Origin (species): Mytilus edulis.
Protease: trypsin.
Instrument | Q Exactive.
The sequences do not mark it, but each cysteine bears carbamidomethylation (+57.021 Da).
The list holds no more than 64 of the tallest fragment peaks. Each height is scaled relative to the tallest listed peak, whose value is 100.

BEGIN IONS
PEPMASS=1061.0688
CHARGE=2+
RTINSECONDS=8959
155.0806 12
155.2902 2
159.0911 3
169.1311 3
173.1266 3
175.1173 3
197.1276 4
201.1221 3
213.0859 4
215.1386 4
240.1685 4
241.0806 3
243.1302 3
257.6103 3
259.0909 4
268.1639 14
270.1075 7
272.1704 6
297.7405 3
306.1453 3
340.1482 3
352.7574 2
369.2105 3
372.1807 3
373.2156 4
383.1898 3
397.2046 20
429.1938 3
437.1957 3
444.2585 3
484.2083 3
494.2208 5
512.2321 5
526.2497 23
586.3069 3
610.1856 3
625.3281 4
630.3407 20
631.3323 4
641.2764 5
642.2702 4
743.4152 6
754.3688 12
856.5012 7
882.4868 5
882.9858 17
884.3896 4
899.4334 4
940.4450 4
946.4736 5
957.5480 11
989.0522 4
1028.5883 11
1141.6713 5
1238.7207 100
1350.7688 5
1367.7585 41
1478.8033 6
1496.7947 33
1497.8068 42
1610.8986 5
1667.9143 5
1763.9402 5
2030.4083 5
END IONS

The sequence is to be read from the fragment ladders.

The precursor sits at m/z 1061.0688 with charge 2+, so the neutral mass is 2120.123 Da.

With water plus a proton (19.018) as the starting point, the y ladder from the C-terminus reads:
y1 175.1173: +156.0995 = R
y2 272.1704: +97.0531 = P
y3 373.2156: +101.0452 = T
y4 444.2585: +71.0429 = A
y5 630.3407: +186.0822 = W
y6 743.4152: +113.0745 = L/I
y7 856.5012: +113.0860 = L/I
y8 957.5480: +101.0468 = T
y9 1028.5883: +71.0403 = A
y10 1141.6713: +113.0830 = L/I
y11 1238.7207: +97.0494 = P
y12 1367.7585: +129.0378 = E
y13 1496.7947: +129.0362 = E
y? 1763.9402: +267.1455 = a stretch of undetermined residues
Last y -> MH+ (whole peptide): 357.19 = a stretch of undetermined residues

b ions in order from the N-terminus, measured from a proton (1.007):
b2 243.1302: +242.1229 = tentatively E + L/I, or K + N, order unknown
b? 512.2321: +269.1019 = a stretch of undetermined residues
b? 625.3281: +113.0960 = L/I
b? 754.3688: +129.0407 = E

From b 243.1302, y 1763.9402 and the neutral mass: 115.07 = D
From b 512.2321, y 1763.9402 and the neutral mass: 154.03 = a stretch of undetermined residues

Combined: [242.1229 Da]D[154.03 Da]LEEPLATLLWATPR. These steps give only the mass of each gap. L is written for L/I.

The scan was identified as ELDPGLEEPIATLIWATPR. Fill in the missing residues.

EL weighs 242.127, for the gap of 242.1229.
PG weighs 154.074, for the gap of 154.03.
The peptide's calculated mass is 2120.115 Da.

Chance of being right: 0.99
Assignments: 155.0806 (int PG); 159.0911 (Imm-W); 175.1173 (y1+); 213.0859 (int DP); 215.1386 (a2+); 241.0806 (int EE-H2O); 243.1302 (b2+); 259.0909 (int EE); 268.1639 (int PGL); 270.1075 (int DPG); 272.1704 (y2+); 340.1482 (b3-H2O+); 373.2156 (y3+); 383.1898 (int LDPG); 397.2046 (int PGLE); 429.1938 (int GLEE); 437.1957 (b4-H2O+); 444.2585 (y4+); 494.2208 (b5-H2O+); 512.2321 (b5+); 526.2497 (int PGLEE); 625.3281 (b6+); 630.3407 (y5+); 743.4152 (y6+); 754.3688 (b7+); 856.5012 (y7+); 882.4868 (y16++); 957.5480 (y8+); 1028.5883 (y9+); 1141.6713 (y10+); 1238.7207 (y11+); 1367.7585 (y12+); 1478.8033 (y13-H2O+); 1496.7947 (y13+); 1497.8068 (y13+ 13C); 1763.9402 (y16+)